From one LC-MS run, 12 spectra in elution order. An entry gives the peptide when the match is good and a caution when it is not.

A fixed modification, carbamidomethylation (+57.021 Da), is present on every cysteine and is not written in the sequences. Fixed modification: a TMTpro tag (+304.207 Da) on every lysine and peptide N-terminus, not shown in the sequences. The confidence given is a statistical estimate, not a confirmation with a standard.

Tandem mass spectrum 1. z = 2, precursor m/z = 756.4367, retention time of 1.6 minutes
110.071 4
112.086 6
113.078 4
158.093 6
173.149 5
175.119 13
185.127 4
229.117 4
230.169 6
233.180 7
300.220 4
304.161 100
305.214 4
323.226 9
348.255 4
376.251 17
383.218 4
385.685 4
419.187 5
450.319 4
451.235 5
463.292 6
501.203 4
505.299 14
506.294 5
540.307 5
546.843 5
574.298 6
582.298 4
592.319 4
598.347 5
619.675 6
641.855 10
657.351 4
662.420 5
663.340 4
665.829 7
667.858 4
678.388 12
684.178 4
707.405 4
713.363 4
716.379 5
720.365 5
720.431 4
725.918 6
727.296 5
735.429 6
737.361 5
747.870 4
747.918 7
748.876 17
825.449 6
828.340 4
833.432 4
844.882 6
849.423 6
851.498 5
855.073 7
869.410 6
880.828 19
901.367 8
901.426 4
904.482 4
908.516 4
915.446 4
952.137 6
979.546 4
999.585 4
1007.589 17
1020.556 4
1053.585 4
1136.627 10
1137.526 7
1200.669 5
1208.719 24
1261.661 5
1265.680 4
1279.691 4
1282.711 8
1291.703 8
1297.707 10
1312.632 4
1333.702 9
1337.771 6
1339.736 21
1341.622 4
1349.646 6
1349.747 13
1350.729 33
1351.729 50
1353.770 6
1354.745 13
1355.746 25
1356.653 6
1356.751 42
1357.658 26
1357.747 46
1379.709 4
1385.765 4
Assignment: AEVGKDER - 0.99
Theoretical neutral mass: 1510.8601 Da; Share of listed intensity explained: 26%; Backbone bonds with an ion: 7 of 7; From protein: Band 4.1-like protein 2 (EPB41L2, O43491); Taxon: Homo sapiens; Order taken from the database: none
Fragment assignments:
304.161 y2+
1208.719 b6+
376.251 b1+
1007.589 y6+
505.299 b2+
175.119 y1+
1136.627 y7+
747.918 parent-NH3++
112.086 Imm-R-NH3
1337.771 b7+
158.093 y1-NH3+
851.498 y4+
419.187 y3+
348.255 a1+
908.516 y5+
305.214 cleaved tag

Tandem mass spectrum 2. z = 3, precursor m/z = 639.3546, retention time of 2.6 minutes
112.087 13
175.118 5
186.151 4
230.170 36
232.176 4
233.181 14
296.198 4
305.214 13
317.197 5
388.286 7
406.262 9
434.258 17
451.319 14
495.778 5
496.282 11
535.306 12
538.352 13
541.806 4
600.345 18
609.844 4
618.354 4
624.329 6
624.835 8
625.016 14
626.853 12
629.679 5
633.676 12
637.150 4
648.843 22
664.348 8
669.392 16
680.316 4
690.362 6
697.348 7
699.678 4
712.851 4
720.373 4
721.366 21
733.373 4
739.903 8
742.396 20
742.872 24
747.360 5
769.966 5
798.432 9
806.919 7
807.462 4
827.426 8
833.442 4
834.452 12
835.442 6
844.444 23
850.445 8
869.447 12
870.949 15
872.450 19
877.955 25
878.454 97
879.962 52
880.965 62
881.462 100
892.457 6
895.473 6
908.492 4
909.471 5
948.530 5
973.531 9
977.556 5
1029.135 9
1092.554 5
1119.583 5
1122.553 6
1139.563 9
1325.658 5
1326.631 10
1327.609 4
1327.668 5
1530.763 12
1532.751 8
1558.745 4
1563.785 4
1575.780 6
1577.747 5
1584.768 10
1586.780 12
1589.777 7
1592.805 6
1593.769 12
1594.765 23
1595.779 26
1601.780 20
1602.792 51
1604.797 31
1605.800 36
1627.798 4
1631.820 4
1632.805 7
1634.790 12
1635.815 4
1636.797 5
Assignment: ETEGLRQEMSK - 0.90
Theoretical neutral mass: 1915.0330 Da; Share of listed intensity explained: 17%; Backbone bonds with an ion: 10 of 10; From protein: Apolipoprotein A-I (APOA1, P02647); Taxon: Homo sapiens; Order taken from the database: none
Fragment assignments:
721.366 b4+
434.258 b1+
669.392 y3+
451.319 y1+
305.214 cleaved tag
538.352 y2+
112.087 Imm-R-NH3
626.853 y8++
633.676 parent-NH3+++
834.452 b5+
535.306 b2+
406.262 a1+
973.531 b6-NH3+
798.432 y4+
624.835 b8++ 13C
664.348 b3+
624.329 b8++
495.778 b6++
909.471 y5-NH3+
908.492 y5-H2O+
733.373 b10++
541.806 y6++

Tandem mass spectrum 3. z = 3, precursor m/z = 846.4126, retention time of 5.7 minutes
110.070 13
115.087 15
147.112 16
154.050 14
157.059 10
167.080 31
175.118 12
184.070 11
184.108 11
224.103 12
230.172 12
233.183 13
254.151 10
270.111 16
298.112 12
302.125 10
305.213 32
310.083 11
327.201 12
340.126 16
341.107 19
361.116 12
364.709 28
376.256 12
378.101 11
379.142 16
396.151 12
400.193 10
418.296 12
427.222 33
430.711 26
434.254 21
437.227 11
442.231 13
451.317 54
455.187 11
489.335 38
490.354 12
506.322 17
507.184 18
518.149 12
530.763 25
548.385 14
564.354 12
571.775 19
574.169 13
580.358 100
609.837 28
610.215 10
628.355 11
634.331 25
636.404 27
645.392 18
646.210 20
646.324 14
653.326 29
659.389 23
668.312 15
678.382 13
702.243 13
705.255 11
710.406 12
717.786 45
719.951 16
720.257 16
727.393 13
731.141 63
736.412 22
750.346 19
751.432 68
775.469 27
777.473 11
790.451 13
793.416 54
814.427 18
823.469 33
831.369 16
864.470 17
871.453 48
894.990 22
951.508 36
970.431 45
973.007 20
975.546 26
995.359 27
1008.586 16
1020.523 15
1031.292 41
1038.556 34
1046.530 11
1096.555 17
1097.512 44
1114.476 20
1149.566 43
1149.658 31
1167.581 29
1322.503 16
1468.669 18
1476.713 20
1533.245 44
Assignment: IAFDAESEPNNSSGSM[Oxidation]EK - 0.99
Theoretical neutral mass: 2536.2248 Da; Share of listed intensity explained: 29%; Backbone bonds with an ion: 12 of 17; From protein: Engulfment and cell motility protein 1 (ELMO1, Q92556); Taxon: Homo sapiens; Order taken from the database: A5-E6, P9-S13
Fragment assignments:
580.358 y2+
751.432 b4+
451.317 y1+
871.453 y5+
1149.566 b8-H2O+
489.335 b2+
951.508 b6+
1038.556 b7+
427.222 y5-H2O++
305.213 cleaved tag
1167.581 b8+
636.404 b3+
750.346 y11++
571.775 y8-NH3++
814.427 y4+
1020.523 b7-H2O+
727.393 y3+
418.296 b1+
455.187 EPNN internal

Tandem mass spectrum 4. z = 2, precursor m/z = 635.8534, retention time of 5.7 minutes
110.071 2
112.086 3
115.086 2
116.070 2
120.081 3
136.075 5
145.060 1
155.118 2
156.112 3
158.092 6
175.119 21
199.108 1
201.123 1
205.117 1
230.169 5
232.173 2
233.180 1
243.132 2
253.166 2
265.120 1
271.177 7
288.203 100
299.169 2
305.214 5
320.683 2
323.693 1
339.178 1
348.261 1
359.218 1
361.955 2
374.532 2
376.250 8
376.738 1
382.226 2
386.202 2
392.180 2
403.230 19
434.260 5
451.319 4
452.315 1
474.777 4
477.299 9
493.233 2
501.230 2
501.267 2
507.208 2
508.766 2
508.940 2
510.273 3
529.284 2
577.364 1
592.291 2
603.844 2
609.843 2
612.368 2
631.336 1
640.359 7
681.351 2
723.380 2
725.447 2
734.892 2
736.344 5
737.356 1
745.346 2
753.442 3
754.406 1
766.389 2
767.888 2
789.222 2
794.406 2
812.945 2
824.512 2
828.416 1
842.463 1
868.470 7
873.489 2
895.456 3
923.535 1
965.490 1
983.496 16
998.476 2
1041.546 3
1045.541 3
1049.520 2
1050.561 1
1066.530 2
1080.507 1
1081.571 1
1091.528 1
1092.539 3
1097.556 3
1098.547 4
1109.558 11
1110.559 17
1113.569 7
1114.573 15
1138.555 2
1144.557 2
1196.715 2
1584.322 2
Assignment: ATYLDDLR - 0.99
Theoretical neutral mass: 1269.6890 Da; Share of listed intensity explained: 55%; Backbone bonds with an ion: 7 of 7; From protein: Geranylgeranyl transferase type-2 subunit alpha (RABGGTA, Q92696); Taxon: Homo sapiens; Order taken from the database: none
Fragment assignments:
288.203 y2+
175.119 y1+
403.230 y3+
983.496 b6+
477.299 b2+
376.250 b1+
640.359 b3+
271.177 y2-NH3+
868.470 b5+
158.092 y1-NH3+
305.214 cleaved tag
136.075 Imm-Y
112.086 Imm-R-NH3
753.442 b4+
895.456 y7+
392.180 YLD internal
725.447 a4+
612.368 a3+
507.208 YLDD internal
794.406 y6+
501.230 y4-NH3+
386.202 y3-NH3+
348.261 a1+
631.336 y5+
965.490 b6-H2O+
265.120 TY internal

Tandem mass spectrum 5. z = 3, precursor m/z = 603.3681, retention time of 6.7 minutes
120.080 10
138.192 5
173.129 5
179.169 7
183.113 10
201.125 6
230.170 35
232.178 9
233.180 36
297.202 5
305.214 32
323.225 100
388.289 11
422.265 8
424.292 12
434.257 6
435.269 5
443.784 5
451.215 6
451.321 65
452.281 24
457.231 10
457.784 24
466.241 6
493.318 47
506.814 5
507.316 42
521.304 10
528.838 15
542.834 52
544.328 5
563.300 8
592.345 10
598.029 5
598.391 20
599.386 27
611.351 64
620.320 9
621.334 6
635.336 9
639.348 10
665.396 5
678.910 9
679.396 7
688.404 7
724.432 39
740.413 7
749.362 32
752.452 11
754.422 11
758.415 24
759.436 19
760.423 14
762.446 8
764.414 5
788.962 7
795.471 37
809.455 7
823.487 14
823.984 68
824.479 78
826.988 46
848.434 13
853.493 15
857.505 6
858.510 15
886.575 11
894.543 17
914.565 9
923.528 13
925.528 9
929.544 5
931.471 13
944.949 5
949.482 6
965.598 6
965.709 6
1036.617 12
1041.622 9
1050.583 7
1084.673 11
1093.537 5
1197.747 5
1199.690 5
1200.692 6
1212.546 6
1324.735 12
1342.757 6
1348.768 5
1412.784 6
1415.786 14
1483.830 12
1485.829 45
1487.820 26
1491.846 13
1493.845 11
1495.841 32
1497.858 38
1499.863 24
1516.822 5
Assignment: KEFAICK - 0.90
Theoretical neutral mass: 1807.0848 Da; Share of listed intensity explained: 23%; Backbone bonds with an ion: 4 of 6; From protein: Isoform 2 of Reticulocalbin-2 (RCN2, Q14257-2); Taxon: Homo sapiens; Order taken from the database: K1-F3
Fragment assignments:
451.321 y1+
611.351 y2+
542.834 b4++
507.316 b3++
724.432 y3+
795.471 y4+
305.214 cleaved tag
599.386 b5++
1084.673 b4+
120.080 Imm-F
925.528 y5-NH3+
679.396 b6++
1197.747 b5+
Likely co-fragmented peptide: EEGEVTVCFK (3+), giving b2+ 563.300, y2+ 598.391, b3+ 620.320, b4+ 749.362, y3+ 758.415, b5+ 848.434, b6+ 949.482

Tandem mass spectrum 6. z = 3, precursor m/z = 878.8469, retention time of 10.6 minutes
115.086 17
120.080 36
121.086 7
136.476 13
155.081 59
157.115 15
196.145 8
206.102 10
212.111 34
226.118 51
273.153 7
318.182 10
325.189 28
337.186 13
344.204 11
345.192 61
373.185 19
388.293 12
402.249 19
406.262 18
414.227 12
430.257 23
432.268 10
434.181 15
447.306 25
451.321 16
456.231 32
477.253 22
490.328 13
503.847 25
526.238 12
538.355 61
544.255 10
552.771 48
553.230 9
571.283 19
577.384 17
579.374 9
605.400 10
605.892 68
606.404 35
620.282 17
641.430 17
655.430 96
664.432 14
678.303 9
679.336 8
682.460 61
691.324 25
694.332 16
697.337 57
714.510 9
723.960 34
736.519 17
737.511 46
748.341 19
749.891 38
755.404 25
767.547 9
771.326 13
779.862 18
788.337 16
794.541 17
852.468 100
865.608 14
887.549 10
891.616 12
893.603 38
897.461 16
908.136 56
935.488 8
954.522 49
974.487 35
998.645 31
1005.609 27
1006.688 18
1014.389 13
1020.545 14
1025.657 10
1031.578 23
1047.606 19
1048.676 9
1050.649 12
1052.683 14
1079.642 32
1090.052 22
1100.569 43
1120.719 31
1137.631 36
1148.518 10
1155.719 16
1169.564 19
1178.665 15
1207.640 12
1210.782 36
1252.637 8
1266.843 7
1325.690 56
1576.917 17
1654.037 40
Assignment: KGVLFGVPGAFTPGCSK - 0.99
Theoretical neutral mass: 2633.5185 Da; Share of listed intensity explained: 37%; Backbone bonds with an ion: 13 of 16; From protein: Peroxiredoxin-5, mitochondrial (PRDX5, P30044); Taxon: Homo sapiens; Order taken from the database: P8-A10, G14-C15
Fragment assignments:
852.468 y5+
655.430 b7++
605.892 b6++
538.355 y2+
1325.690 y10+
226.118 PGA internal
737.511 b1+
1100.569 y7+
893.603 b3+
1210.782 b6+
120.080 Imm-F
723.960 b9-NH3++
325.189 VPGA internal
503.847 b4++
447.306 b3++
755.404 y4+
477.253 y6++
373.185 PGAF internal
1006.688 b4+
794.541 b2+
577.384 b5++
451.321 y1+
865.608 a3+
318.182 LFG internal
935.488 y6-H2O+

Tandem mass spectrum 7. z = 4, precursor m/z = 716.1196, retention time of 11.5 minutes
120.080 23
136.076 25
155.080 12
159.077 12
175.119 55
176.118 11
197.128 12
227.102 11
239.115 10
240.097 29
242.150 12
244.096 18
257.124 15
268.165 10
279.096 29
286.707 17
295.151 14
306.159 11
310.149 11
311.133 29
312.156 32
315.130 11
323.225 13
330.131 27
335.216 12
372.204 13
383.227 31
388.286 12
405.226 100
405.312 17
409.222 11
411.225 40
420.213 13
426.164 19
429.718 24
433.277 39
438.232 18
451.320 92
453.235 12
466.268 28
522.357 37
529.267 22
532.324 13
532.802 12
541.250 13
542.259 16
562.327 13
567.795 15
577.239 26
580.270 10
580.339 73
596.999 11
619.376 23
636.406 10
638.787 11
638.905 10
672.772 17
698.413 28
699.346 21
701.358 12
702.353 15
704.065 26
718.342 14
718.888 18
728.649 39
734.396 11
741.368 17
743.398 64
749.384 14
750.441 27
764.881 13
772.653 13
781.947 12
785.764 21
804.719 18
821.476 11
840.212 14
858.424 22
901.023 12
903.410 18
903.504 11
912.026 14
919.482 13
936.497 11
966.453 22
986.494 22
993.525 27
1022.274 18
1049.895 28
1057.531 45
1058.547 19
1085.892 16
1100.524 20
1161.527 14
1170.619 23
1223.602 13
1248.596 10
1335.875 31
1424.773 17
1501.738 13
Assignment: QFYDQALQQAVVDDDANNAK - 0.99
Theoretical neutral mass: 2860.4488 Da; Share of listed intensity explained: 32%; Backbone bonds with an ion: 13 of 19; From protein: CD81 antigen (CD81, P60033); Taxon: Homo sapiens; Order taken from the database: Q8-D14
Fragment assignments:
451.320 y1+
580.339 b2+
743.398 b3+
1057.531 b6+
433.277 b1+
522.357 y2+
993.525 y16-H2O++
750.441 y4+
330.131 VDD internal
136.076 Imm-Y
619.376 y3-NH3+
1170.619 b7+
120.080 Imm-F
986.494 b5+
858.424 b4+
426.164 FYD internal
919.482 y6-NH3+
562.327 b2-H2O+
821.476 y5+
315.130 DQA internal
936.497 y6+
636.406 y3+
1248.596 y9-NH3+

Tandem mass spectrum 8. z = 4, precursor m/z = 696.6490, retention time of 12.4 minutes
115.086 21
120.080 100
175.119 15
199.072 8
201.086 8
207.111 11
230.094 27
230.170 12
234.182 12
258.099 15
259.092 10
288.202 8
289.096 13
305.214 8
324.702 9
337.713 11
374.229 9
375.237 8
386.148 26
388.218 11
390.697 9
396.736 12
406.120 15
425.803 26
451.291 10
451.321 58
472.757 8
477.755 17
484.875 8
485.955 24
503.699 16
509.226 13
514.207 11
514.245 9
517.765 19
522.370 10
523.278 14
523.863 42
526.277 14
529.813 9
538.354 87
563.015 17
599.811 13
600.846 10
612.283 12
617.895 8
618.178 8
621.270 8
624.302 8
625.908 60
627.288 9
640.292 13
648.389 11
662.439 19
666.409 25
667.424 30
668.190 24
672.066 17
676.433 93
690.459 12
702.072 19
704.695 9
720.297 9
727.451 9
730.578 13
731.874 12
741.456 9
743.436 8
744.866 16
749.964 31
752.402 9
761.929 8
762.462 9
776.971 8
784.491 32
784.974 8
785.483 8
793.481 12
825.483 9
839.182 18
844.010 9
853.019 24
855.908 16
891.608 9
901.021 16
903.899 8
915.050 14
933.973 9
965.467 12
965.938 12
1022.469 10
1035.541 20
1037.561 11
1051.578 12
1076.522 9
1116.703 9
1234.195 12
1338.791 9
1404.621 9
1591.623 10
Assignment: KLPVGFTFSFPCQQSK - 0.99
Theoretical neutral mass: 2782.5662 Da; Share of listed intensity explained: 43%; Backbone bonds with an ion: 11 of 15; From protein: Hexokinase-1 (HK1, P19367); Taxon: Homo sapiens; Order taken from the database: K1-L2, P3-V4, G5-F6, C12-Q13
Fragment assignments:
120.080 Imm-F
676.433 b7++
538.354 y2+
625.908 b6++
451.321 y1+
523.863 b4++
749.964 b8++
667.424 b7-H2O++
386.148 PCQ internal
425.803 b2++
666.409 y3+
517.765 y6-NH3++
477.755 y5++
526.277 y6++
289.096 CQ internal
599.811 y7++
793.481 b9++
514.207 PCQQ internal
741.456 b8-NH3++
324.702 y3-H2O++
305.214 cleaved tag
784.974 b9-NH3++

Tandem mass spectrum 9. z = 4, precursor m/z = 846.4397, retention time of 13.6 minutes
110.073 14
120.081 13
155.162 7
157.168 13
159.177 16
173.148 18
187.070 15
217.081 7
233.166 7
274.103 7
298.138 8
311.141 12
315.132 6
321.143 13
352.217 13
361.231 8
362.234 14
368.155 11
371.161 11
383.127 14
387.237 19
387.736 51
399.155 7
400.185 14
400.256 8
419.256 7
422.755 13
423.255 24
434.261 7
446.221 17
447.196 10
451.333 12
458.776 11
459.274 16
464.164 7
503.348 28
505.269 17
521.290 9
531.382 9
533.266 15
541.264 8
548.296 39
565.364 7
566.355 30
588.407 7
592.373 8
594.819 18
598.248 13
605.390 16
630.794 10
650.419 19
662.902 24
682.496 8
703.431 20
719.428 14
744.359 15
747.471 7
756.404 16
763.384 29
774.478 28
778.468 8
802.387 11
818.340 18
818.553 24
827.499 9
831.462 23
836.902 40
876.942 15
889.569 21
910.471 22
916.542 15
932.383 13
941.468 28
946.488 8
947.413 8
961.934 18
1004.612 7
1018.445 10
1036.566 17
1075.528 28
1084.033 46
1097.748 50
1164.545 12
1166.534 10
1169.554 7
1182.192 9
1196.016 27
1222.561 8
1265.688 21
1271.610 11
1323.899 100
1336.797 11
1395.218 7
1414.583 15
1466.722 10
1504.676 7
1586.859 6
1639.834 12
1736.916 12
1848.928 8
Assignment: GLIDAAAAQTDAVQDALEHLEDHQDK - 0.99
Theoretical neutral mass: 3381.7298 Da; Share of listed intensity explained: 19%; Backbone bonds with an ion: 13 of 25; From protein: Laminin subunit alpha-1 (LAMA1, P25391); Taxon: Homo sapiens; Order taken from the database: A8-T10, D11-V13, Q14-H19, H23-Q24
Fragment assignments:
1084.033 y16++
566.355 y2+
941.468 y13++
774.478 b5+
1075.528 y6+
831.462 y4+
703.431 b4+
594.819 y7++
916.542 b7+
362.234 b1+
110.073 Imm-H
1466.722 b25++
827.499 b6-H2O+
946.488 y5+
588.407 b3+

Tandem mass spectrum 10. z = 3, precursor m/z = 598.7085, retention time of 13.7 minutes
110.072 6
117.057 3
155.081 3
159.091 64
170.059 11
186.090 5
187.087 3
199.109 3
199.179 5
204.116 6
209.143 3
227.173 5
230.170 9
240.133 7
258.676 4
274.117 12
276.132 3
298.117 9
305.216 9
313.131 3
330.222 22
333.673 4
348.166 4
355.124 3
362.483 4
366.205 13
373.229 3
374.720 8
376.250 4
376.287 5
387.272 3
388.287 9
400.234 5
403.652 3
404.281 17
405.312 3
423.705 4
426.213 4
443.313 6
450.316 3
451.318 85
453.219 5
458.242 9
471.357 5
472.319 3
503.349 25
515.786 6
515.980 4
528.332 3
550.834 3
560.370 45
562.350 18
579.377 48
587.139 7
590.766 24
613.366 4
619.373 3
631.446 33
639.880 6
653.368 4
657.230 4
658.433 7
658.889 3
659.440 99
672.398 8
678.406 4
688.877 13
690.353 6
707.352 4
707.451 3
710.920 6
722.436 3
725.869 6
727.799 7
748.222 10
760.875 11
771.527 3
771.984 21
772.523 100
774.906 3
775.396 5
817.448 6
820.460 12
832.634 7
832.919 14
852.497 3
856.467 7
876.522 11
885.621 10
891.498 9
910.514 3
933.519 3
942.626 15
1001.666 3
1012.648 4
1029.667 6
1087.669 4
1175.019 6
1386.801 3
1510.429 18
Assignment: VVGVLLGSWQK - 0.99
Theoretical neutral mass: 1793.1060 Da; Share of listed intensity explained: 54%; Backbone bonds with an ion: 9 of 10; From protein: 26S proteasome non-ATPase regulatory subunit 7 (PSMD7, P51665); Taxon: Homo sapiens; Order taken from the database: L6-G7
Fragment assignments:
772.523 b5+
659.440 b4+
451.318 y1+
159.091 Imm-W
579.377 y2+
560.370 b3+
631.446 a4+
503.349 b2+
562.350 y2-NH3+
404.281 b1+
942.626 b7+
274.117 SW internal
891.498 y5-H2O+
374.720 y3-NH3++
1029.667 b8+
376.287 a1+
227.173 LL internal
199.179 LL-CO internal
852.497 y4+
1001.666 a8+

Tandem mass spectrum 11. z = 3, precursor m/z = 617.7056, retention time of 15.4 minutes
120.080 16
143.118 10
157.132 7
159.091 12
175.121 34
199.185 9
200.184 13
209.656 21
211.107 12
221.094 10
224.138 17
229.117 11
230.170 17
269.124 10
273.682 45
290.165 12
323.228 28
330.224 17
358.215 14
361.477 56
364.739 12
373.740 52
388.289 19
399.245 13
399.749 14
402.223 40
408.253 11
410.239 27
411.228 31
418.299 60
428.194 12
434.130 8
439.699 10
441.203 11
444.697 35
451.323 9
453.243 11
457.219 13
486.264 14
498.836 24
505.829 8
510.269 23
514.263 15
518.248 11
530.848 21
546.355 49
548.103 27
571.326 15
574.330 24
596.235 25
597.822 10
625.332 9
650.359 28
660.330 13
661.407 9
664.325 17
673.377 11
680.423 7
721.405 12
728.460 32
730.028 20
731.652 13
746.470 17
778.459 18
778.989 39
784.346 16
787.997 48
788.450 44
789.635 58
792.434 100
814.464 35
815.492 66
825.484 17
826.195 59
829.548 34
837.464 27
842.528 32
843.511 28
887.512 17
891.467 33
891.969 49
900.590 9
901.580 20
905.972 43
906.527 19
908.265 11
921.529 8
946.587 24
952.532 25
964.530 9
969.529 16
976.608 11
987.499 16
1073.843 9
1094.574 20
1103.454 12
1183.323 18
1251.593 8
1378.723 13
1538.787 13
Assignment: IQLSSLIAAFQVTR - 0.99
Theoretical neutral mass: 1850.0950 Da; Share of listed intensity explained: 21%; Backbone bonds with an ion: 8 of 13; From protein: Replication factor C subunit 5 (RFC5, P40937); Taxon: Homo sapiens; Order taken from the database: L3-S4, S5-L6, F10-T13
Fragment assignments:
792.434 y7+
815.492 b5-H2O+
418.299 b1+
546.355 b2+
175.121 y1+
728.460 b4-H2O+
650.359 y5+
946.587 b6+
746.470 b4+
887.512 y8-H2O+
120.080 Imm-F
486.264 y4-NH3+
721.405 y6+

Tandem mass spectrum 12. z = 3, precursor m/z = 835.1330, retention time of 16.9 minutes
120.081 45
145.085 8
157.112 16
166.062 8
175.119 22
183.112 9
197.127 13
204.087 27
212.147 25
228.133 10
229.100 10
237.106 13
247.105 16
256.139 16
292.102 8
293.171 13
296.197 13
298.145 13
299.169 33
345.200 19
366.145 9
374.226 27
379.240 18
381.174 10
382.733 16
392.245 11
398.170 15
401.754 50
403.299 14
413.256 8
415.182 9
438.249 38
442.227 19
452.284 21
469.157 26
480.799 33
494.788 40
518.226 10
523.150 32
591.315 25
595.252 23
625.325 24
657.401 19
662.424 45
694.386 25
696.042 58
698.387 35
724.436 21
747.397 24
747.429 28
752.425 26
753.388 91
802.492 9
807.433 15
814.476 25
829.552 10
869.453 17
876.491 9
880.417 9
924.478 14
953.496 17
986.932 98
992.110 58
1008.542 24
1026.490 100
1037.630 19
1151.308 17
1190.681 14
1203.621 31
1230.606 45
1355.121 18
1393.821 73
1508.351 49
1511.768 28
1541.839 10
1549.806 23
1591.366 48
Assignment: SQVQQLISLPMWMGLQLAR - 0.60; or something unlisted - 0.40
Fragment assignments:
747.429 b4+
175.119 y1+
657.401 y6+
392.245 b1+

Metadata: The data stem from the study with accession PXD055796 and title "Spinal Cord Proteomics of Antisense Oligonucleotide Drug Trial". Source organism: Homo sapiens. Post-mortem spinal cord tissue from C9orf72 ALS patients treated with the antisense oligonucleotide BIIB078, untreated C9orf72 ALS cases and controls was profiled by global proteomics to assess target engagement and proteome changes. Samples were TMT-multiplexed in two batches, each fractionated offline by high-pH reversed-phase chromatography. Sample details: run type: fraction series; material: spinal cord tissue; extract: high-pH reversed-phase peptide fraction; fraction: 62. Proteolysis: trypsin. Instrument: Orbitrap Astral; fragmentation: HCD.